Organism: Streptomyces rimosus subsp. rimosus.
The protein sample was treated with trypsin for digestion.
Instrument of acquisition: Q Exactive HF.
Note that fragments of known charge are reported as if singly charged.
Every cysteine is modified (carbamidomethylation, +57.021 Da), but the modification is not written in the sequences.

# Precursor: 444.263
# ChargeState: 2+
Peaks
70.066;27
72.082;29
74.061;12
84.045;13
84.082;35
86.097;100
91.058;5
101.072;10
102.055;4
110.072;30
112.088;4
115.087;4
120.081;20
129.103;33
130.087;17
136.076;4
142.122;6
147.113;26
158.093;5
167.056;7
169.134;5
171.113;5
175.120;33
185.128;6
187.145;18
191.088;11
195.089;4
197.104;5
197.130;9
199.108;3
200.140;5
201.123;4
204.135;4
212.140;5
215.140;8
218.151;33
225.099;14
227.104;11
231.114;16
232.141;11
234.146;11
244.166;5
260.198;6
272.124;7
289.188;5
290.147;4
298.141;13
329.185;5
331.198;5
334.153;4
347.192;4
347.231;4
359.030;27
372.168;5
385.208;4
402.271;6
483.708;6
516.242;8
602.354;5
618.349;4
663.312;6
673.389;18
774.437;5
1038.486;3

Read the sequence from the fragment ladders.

Precursor neutral mass is 886.511 Da (m/z 444.263, charge state 2+).

With water plus a proton (19.018) as the starting point, the y ladder from the C-terminus reads:
y1 147.113: +128.095 = K
y2 218.151: +71.038 = A
y3 289.188: +71.037 = A
y4 402.271: +113.083 = L/I
y6 602.354: +200.083 = a gap, perhaps A + E
y7 673.389: +71.035 = A
y8 774.437: +101.048 = T
What remains between the final y ion and the whole peptide (MH+)? 113.08 = L/I

The steps fix LTA(200.083 Da)LAAK, where a mass stands for residues that they leave open. Read L as L or I.

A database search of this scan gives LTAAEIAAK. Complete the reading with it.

200.083: AE, 200.080 by calculation
Its calculated mass is 886.512 Da, and the precursor gives 886.511.

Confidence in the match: very high, 99%
Peaks accounted for: 74.061 imm(T), 84.045 imm(E-H2O), 84.082 imm(K-NH3), 86.097 imm(L/I), 102.055 imm(E), 129.103 y1-H2O, 130.087 y1-NH3, 147.113 y1, 187.145 a2, 197.130 b2-H2O, 200.140 y2-H2O, 201.123 y2-NH3, 215.140 b2, 218.151 y2, 272.124 int AAE, 289.188 y3, 385.208 int AAEI, 402.271 y4, 602.354 y6, 673.389 y7, 774.437 y8